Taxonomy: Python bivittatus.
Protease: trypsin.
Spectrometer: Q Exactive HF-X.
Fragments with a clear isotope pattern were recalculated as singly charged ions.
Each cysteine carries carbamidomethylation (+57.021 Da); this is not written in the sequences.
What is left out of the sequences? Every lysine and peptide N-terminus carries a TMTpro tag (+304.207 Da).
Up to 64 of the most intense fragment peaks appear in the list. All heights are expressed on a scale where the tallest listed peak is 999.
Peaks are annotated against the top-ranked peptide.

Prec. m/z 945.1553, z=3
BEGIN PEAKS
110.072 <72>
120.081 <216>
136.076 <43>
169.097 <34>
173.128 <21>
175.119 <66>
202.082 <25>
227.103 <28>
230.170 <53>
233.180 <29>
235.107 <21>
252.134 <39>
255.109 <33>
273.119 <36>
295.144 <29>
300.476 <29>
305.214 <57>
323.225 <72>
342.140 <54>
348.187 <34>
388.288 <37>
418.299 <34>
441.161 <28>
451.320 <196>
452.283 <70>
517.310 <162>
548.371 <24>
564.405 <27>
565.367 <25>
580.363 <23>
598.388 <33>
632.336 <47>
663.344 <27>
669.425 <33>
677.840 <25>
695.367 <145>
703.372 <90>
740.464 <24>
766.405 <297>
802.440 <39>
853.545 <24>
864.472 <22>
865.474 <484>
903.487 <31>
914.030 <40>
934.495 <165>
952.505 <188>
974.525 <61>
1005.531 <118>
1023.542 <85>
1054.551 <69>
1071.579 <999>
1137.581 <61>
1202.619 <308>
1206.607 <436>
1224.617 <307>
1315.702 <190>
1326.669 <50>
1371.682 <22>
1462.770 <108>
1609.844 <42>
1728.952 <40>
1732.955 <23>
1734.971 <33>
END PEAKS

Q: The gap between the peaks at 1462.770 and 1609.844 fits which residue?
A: With a residue mass of 147.068, phenylalanine (F) matches the gap of 147.074.

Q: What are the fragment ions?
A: y1 = 175.119; y5 = 517.310; y6 = 632.336; y7 = 703.372; y8 = 802.440; y9 = 903.487; y10 = 974.525; y11 = 1071.579; y12 = 1202.619; y13 = 1315.702; y14 = 1462.770; y15 = 1609.844; b1 = 452.283; b3 = 695.367; b4 = 766.405; b5 = 865.474; b6 = 952.505; b7 = 1023.542; b8 = 1137.581; b9 = 1224.617; b10 = 1371.682; y11-NH3 = 1054.551; b6-H2O = 934.495; b7-H2O = 1005.531; b9-H2O = 1206.607; internal-PA = 169.097; internal-NS = 202.082; internal-SF = 235.107; internal-SAN-H2O = 255.109; internal-SAN = 273.119; internal-FF = 295.144; Imm-F = 120.081; whole tag = 305.214

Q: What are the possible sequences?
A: {"FQDAVSANSFFIMPATVADATAVR": "99%"}

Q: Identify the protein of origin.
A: E3 ubiquitin-protein ligase UBR4 (UBR4, A0A9F5IM08), residues 232 to 255.

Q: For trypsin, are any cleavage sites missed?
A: Count: 0.